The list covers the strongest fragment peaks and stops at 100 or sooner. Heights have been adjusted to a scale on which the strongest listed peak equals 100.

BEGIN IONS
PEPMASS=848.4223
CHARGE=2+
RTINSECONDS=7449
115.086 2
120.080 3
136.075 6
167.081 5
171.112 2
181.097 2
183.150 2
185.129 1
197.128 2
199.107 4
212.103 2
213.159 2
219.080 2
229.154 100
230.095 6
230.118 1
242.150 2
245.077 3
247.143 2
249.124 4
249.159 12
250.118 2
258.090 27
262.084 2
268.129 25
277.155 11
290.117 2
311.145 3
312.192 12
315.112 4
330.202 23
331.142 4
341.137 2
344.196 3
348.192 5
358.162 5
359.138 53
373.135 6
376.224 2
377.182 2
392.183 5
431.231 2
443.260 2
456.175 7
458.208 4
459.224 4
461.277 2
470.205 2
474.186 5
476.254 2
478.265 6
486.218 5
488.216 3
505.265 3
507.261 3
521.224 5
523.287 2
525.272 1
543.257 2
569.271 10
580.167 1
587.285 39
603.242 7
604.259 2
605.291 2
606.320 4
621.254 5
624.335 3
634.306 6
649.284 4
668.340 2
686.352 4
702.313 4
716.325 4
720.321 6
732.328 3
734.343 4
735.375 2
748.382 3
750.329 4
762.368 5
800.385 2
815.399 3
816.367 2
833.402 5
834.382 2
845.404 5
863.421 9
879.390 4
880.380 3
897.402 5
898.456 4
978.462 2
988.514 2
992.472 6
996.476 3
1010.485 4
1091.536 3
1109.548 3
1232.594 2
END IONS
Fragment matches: 229.15 y_2 | 330.20 y_3 | 587.29 y_5 | 686.35 y_6 | 277.16 b_2 | 505.27 b_4 | 634.31 b_5 | 762.37 b_6 | 863.42 b_7 | 1010.49 b_8 | 1109.55 b_9 | 312.19 y_3-H2O | 569.27 y_5-H2O | 668.34 y_6-H2O | 845.40 b_7-H2O | 992.47 b_8-H2O | 1091.54 b_9-H2O | 249.16 a_2 | 171.11 internal-TP-CO | 181.10 internal-TP-H2O | 197.13 internal-VP | 199.11 internal-TP | 230.10 internal-PC(cam)-CO | 245.08 internal-DE | 247.14 internal-FV | 249.12 internal-TF | 258.09 internal-PC(cam) | 262.08 internal-C(cam)T | 344.20 internal-FVP | 348.19 internal-TFV | 358.16 internal-IDE | 359.14 internal-PC(cam)T | 373.14 internal-DEQ | 377.18 internal-QTF | 392.18 internal-YID | 458.21 internal-VPC(cam)T | 474.19 internal-DEQT | 486.22 internal-IDEQ | 521.22 internal-YIDE | 120.08 imm(F) | 136.08 imm(Y)
Best match: LYIDEQTFVPC(cam)TPL
Match probability: 99%
Modified residues: carbamidomethylation on C11 | Elemental formula: C78H118N16O24S | Monoisotopic mass: 1694.8226 Da | Precursor error: +4.4 ppm | Explained intensity: 68% | Backbone bonds with an ion: 9 of 13 | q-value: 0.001 | From protein: Bifunctional protein FolD (folD, Q99V34) | Organism: Staphylococcus aureus | Measured neutral mass: 1694.830 Da

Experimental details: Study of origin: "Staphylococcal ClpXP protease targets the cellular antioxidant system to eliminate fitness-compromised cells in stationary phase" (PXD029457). This one is from Staphylococcus aureus. Digestion enzyme: trypsin. Instrument = Orbitrap Fusion Lumos.